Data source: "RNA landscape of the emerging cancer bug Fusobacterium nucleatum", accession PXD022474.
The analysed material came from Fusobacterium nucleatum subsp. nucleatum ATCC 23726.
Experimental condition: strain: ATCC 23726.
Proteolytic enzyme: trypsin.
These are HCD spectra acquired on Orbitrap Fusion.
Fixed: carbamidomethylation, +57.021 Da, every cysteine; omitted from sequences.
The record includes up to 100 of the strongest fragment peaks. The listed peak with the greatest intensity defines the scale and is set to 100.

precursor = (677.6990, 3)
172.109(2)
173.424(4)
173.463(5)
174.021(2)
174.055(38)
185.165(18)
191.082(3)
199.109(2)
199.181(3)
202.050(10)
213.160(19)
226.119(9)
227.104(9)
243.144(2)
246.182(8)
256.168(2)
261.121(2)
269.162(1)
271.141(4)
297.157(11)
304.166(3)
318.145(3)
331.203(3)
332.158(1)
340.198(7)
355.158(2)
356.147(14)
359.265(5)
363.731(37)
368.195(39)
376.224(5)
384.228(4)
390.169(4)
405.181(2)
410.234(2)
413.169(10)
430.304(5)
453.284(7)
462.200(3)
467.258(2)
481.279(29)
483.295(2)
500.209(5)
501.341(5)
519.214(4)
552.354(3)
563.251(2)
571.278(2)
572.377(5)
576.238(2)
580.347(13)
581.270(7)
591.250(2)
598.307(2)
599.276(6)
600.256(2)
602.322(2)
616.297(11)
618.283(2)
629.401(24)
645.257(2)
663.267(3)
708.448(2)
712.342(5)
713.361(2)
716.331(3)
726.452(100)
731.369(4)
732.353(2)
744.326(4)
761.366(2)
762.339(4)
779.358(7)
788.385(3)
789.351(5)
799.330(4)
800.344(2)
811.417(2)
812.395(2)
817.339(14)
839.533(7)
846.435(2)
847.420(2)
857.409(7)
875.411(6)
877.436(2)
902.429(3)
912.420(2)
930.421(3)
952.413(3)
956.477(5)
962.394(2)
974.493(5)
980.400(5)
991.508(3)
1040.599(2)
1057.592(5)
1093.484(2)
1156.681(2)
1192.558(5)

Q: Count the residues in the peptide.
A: Its length is 19 residues.

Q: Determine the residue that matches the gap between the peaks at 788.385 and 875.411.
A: The gap is 87.026, which matches serine (S), residue mass 87.032.

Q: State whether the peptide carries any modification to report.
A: Reportable modification: yes; dioxidation on W10.

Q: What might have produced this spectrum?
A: LVYPEEGSVW(diox)LPGAAAIVK
Match confidence: very likely, 90%

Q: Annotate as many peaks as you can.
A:
| m/z | ion |
|---|---|
| 726.45 | y8 |
| 368.20 | int. PGAAA |
| 363.73 | y8^2+ |
| 481.28 | int. PGAAAI |
| 629.40 | y7 |
| 213.16 | b2 |
| 185.17 | a2 |
| 356.15 | int. PEE |
| 297.16 | int. PGAA |
| 413.17 | int. PEEG |
| 226.12 | int. PGA |
| 227.10 | int. PE |
| 246.18 | y2 |
| 839.53 | y9 |
| 857.41 | b8-H2O |
| 875.41 | b8 |
| 1192.56 | b10 |
| 956.48 | b9-H2O |
| 359.27 | y3 |
| 572.38 | y6 |
| 430.30 | y4 |
| 974.49 | b9 |
| 501.34 | y5 |
| 376.22 | b3 |
| 271.14 | int. GAAA |
| 519.21 | int. YPEE |
| 731.37 | b6 |
| 390.17 | int. YPE |
| 318.15 | int. VW(diox) |
| 788.39 | b7 |
| 462.20 | int. GSVW(diox) |
| 256.17 | int. AAI |
| 405.18 | int. SVW(diox) |
| 199.11 | int. PE-CO |
| 713.36 | b6-H2O |
| 847.42 | a8 |
| 1156.68 | y11 |
| 602.32 | b5 |